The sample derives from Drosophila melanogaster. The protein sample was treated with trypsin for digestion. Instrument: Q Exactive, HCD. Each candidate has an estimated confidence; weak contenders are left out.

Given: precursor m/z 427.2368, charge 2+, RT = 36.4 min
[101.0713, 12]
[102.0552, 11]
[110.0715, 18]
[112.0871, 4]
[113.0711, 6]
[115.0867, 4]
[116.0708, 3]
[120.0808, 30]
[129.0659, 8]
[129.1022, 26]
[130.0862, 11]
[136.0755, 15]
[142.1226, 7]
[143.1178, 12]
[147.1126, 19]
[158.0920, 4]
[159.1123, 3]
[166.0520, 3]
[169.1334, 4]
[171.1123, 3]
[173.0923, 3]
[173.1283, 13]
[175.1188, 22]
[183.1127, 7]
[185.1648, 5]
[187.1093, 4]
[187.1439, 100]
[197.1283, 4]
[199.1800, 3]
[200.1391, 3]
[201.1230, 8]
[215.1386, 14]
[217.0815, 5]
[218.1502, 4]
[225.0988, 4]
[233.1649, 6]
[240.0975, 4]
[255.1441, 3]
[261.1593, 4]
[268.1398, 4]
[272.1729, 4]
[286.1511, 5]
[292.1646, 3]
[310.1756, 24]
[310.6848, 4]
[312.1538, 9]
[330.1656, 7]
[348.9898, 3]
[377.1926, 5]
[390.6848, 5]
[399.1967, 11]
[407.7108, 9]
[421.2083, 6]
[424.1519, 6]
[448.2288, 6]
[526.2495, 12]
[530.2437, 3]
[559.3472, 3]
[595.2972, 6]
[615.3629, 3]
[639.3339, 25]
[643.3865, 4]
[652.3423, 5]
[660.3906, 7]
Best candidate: TILSEYK
Confidence: very high
Mods: none
Monoisotopic mass: 852.4593 Da
Intensity explained: 48%
Backbone bonds with an ion: 4 of 6
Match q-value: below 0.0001
Protein match: Guanylate binding protein 128up (128up, P32234)
Location: 207-213
Protein's organism: Drosophila melanogaster
Residues the ladder does not order: T1-I2, S4-E5
Peak labels:
[101.0713, 12] = ?
[102.0552, 11] = imm(E)
[110.0715, 18] = ?
[112.0871, 4] = ?
[113.0711, 6] = ?
[115.0867, 4] = ?
[116.0708, 3] = ?
[120.0808, 30] = ?
[129.0659, 8] = ?
[129.1022, 26] = y1-H2O
[130.0862, 11] = y1-NH3
[136.0755, 15] = imm(Y)
[142.1226, 7] = ?
[143.1178, 12] = ?
[147.1126, 19] = y1
[158.0920, 4] = ?
[159.1123, 3] = ?
[166.0520, 3] = ?
[169.1334, 4] = ?
[171.1123, 3] = ?
[173.0923, 3] = ?
[173.1283, 13] = ?
[175.1188, 22] = ?
[183.1127, 7] = ?
[185.1648, 5] = ?
[187.1093, 4] = ?
[187.1439, 100] = a2
[197.1283, 4] = b2-H2O
[199.1800, 3] = ?
[200.1391, 3] = ?
[201.1230, 8] = ?
[215.1386, 14] = b2
[217.0815, 5] = ?
[218.1502, 4] = ?
[225.0988, 4] = ?
[233.1649, 6] = ?
[240.0975, 4] = ?
[255.1441, 3] = ?
[261.1593, 4] = ?
[268.1398, 4] = ?
[272.1729, 4] = ?
[286.1511, 5] = ?
[292.1646, 3] = y2-H2O
[310.1756, 24] = y2
[310.6848, 4] = ?
[312.1538, 9] = internal LSE-H2O
[330.1656, 7] = internal LSE
[348.9898, 3] = ?
[377.1926, 5] = ?
[390.6848, 5] = ?
[399.1967, 11] = ?
[407.7108, 9] = ?
[421.2083, 6] = y3-H2O
[424.1519, 6] = ?
[448.2288, 6] = ?
[526.2495, 12] = y4
[530.2437, 3] = ?
[559.3472, 3] = ?
[595.2972, 6] = ?
[615.3629, 3] = ?
[639.3339, 25] = y5
[643.3865, 4] = ?
[652.3423, 5] = ?
[660.3906, 7] = ?